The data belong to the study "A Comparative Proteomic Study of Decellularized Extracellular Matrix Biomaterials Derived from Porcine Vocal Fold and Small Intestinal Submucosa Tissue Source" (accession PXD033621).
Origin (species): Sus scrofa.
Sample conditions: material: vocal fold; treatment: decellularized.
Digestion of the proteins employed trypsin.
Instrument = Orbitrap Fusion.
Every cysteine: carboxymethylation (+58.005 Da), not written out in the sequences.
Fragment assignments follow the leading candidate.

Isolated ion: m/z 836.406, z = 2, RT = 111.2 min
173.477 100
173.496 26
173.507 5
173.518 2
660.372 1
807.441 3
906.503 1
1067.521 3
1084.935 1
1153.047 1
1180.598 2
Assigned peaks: 660.372 = y6, 807.441 = y7, 906.503 = y8, 1067.521 = y9, 1180.598 = y10
Candidate peptides:
#1 TGEGFLCVFAINNTK [90%]
Theoretical neutral mass: 1670.7974 Da
Explained intensity: 7%
Cleavages seen: 5 of 14
Neutral mass: 1670.797 Da
Residues the ladder does not order: T1-F5, A10-K15